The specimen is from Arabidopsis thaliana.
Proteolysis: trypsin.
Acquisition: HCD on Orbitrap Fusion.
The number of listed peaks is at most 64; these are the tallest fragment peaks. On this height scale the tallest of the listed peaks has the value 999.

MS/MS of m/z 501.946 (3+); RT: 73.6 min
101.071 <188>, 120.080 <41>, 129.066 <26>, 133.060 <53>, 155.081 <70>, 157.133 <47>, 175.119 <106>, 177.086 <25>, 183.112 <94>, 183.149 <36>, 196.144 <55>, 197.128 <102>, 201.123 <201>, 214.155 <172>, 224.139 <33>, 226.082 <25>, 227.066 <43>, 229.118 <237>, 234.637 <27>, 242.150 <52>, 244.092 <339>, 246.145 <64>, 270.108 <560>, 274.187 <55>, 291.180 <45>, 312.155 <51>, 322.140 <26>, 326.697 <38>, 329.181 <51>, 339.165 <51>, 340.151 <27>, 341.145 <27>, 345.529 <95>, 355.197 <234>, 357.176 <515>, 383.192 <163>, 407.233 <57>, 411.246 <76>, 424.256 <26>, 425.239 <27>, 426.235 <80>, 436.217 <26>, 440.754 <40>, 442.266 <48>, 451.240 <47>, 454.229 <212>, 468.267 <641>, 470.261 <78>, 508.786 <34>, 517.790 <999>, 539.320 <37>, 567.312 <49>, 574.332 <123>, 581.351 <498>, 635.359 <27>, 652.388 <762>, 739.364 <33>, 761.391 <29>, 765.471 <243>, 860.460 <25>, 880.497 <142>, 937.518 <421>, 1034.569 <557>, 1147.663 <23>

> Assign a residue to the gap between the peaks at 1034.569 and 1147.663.
That is a gap of 113.094, so it matches leucine or isoleucine (L/I) (residue mass 113.084).

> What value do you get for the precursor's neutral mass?
(m/z − 1.00728) × 3 = 1502.816 Da.

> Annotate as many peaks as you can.
Q immonium (101.07); int(PG) (155.08); y1 (175.12); a2 (201.12); int(QL-CO) (214.16); b2 (229.12); y4++ (234.64); int(QL) (242.15); int(DQ) (244.09); int(PGD) (270.11); y2 (274.19); y5++ (291.18); y6++ (326.70); a3 (329.18); b3-H2O (339.17); b3-NH3 (340.15); b3 (357.18); int(LPGD) (383.19); y3 (411.25); y8++ (440.75); a4 (442.27); y4-NH3 (451.24); int(DQLP) (454.23); y4 (468.27); b4 (470.26); y10-H2O++ (508.79); y10++ (517.79); a5 (539.32); b5 (567.31); y11++ (574.33); y5 (581.35); y6-NH3 (635.36); y6 (652.39); b7 (739.36); y7 (765.47); y8 (880.50); y9 (937.52); y10 (1034.57); y11 (1147.66)

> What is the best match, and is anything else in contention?
  LDQLPGDIAIGHVR (0.99)

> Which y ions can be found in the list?
y1, y2, y3, y4, y5, y6, y7, y8, y9, y10 and y11.

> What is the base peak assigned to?
It is y10++ at m/z 517.790: the last 10 residues (PGDIAIGHVR), charge 2+.

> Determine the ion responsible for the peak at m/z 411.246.
You are looking at y3 at m/z 411.246, which corresponds to the last 3 residues (HVR), charge 1+.